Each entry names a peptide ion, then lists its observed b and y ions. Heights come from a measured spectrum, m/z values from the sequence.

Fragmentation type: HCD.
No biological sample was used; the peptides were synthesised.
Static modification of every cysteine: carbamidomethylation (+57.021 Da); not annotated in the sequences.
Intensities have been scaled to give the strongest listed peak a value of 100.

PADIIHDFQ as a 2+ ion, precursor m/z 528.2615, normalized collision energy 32
147.076 64 y1
169.097 40 b2
284.124 60 b3
294.145 22 y2
324.179 15 b6²⁺
381.693 100 b7²⁺
397.208 41 b4
409.172 4 y3
455.227 9 b8²⁺
510.292 17 b5
546.231 81 y4
647.351 10 b6
659.315 25 y5
762.378 25 b7
772.399 11 y6
887.426 43 y7
909.446 9 b8
958.463 51 y8

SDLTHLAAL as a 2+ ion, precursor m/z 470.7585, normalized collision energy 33
132.102 100 y1
203.066 34 b2
203.139 41 y2
417.198 5 b4
524.319 8 y5
554.257 40 b5
625.367 9 y6
667.341 52 b6
738.378 53 b7
809.415 24 b8

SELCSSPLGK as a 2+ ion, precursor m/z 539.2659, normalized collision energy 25
147.113 3 y1
204.134 14 y2
217.082 100 b2
317.218 2 y3
330.166 28 b3
374.687 8 y7²⁺
414.271 19 y4
431.229 92 y8²⁺
490.197 8 b4
495.750 3 y9²⁺
501.303 14 y5
577.229 2 b5
588.335 64 y6
664.261 2 b6
748.366 94 y7
861.450 84 y8
874.398 3 b8

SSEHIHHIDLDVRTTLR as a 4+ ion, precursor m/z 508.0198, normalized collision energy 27
175.071 2 b2
175.119 1 y1
373.238 100 y6²⁺
414.691 5 b7²⁺
441.173 2 b4
446.921 10 y11³⁺
471.233 3 b8²⁺
487.293 3 y8²⁺
492.607 2 y12³⁺
528.747 4 b9²⁺
530.302 3 y13³⁺
544.807 8 y9²⁺
554.257 3 b5
575.988 6 y14³⁺
585.289 1 b10²⁺
601.349 10 y10²⁺
619.003 7 y15³⁺
642.802 51 b11²⁺
648.013 5 y16³⁺
669.878 4 y11²⁺
691.316 5 b6
738.408 2 y12²⁺
828.375 1 b7

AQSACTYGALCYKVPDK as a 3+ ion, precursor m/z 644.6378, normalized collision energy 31
147.113 21 y1
200.103 60 b2
262.140 11 y2
287.135 14 b3
358.172 1 b4
359.193 100 y3
455.229 5 y7²⁺
458.261 18 y4
511.771 6 y8²⁺
547.289 3 y9²⁺
575.800 11 y10²⁺
586.356 10 y5
657.332 17 y11²⁺
707.855 11 y12²⁺
749.419 14 y6
787.871 19 y13²⁺
823.389 10 y14²⁺
866.905 30 y15²⁺
893.400 1 b16²⁺
909.450 22 y7
1022.534 16 y8
1093.571 7 y9
1150.593 28 y10
1313.656 13 y11
1414.703 8 y12

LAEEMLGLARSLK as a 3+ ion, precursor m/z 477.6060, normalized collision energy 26
147.113 4 y1
185.128 24 b2
314.171 2 b3
347.229 1 y3
372.740 6 y7²⁺
429.282 7 y8²⁺
443.214 1 b4
494.802 12 y9²⁺
503.330 2 y4
559.324 23 y10²⁺
574.254 1 b5
574.367 6 y5
623.845 100 y11²⁺
659.363 96 y12²⁺
687.451 3 y6
744.473 21 y7
857.557 8 y8
988.597 3 y9
1117.640 1 y10
1171.614 1 b11

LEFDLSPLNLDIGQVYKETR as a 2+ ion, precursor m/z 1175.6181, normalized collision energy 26
175.119 7 y1
243.134 6 b2
276.167 17 y2
405.209 16 y3
505.229 20 b4
533.304 9 y4
618.313 7 b5
696.367 26 y5
705.345 26 b6
795.436 9 y6
823.449 100 y14²⁺
866.965 49 y15²⁺
915.482 6 b8
923.495 88 y7
980.516 40 y8
981.021 17 y17²⁺
1054.555 63 y18²⁺
1093.600 67 y9
1142.609 16 b10
1208.627 31 y10
1257.636 26 b11
1321.711 17 y11
1435.754 6 y12
1645.891 32 y14

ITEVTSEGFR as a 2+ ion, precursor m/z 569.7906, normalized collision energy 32
175.119 7 y1
215.139 35 b2
322.187 2 y2
344.182 13 b3
348.669 2 y6²⁺
379.209 20 y3
443.250 3 b4
508.251 11 y4
595.283 34 y5
696.331 100 y6
795.400 63 y7
924.442 92 y8
1025.490 47 y9

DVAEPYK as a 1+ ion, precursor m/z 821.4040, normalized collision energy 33
147.113 15 y1
215.103 21 b2
286.140 21 b3
310.176 20 y2
407.229 100 y3
415.182 8 b4
536.271 5 y4
607.309 7 y5

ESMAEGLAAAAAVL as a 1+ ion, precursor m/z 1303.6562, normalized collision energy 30
348.122 14 b3
419.159 32 b4
548.202 14 b5
605.224 29 b6
718.308 61 b7
789.345 79 b8
860.382 100 b9
931.419 95 b10
1002.456 75 b11
1073.493 27 b12

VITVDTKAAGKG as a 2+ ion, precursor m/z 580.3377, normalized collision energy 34
204.134 5 y2
213.160 63 b2
261.156 8 y3
314.207 21 b3
316.690 2 y7²⁺
332.193 7 y4
374.203 5 y8²⁺
403.230 16 y5
423.738 9 y9²⁺
474.261 46 y10²⁺
528.303 2 b5
530.803 16 y11²⁺
531.325 13 y6
632.373 26 y7
747.400 52 y8
828.483 3 b8
846.468 26 y9
947.516 100 y10
1060.600 5 y11

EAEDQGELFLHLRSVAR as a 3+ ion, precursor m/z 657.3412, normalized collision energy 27
175.119 5 y1
201.087 9 b2
330.130 4 b3
351.224 4 y6²⁺
419.754 5 y7²⁺
445.157 2 b4
476.296 10 y8²⁺
549.830 16 y9²⁺
573.215 2 b5
606.372 26 y10²⁺
670.893 16 y11²⁺
699.404 100 y12²⁺
763.434 32 y13²⁺
820.947 44 y14²⁺
885.468 32 y15²⁺
920.987 4 y16²⁺

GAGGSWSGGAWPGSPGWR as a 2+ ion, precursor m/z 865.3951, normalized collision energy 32
129.066 1 b2
175.119 6 y1
243.109 2 b4
330.141 4 b5
418.220 1 y3
515.273 25 y4
602.305 4 y5
659.326 6 y6
756.379 100 y7
788.332 3 b10
942.458 30 y8
974.411 4 b11
1013.495 8 y9
1070.517 13 y10
1127.538 37 y11
1214.570 40 y12
1400.649 10 y13
1487.682 2 y14

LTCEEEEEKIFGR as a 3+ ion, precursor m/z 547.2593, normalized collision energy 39
175.119 28 y1
215.139 24 b2
232.140 41 y2
379.209 100 y3
492.293 80 y4
504.261 10 y8²⁺
568.783 11 y9²⁺
620.388 69 y5
633.304 10 y10²⁺
713.319 16 y11²⁺
749.430 58 y6
878.473 68 y7
1007.516 60 y8
1136.558 62 y9
1265.601 37 y10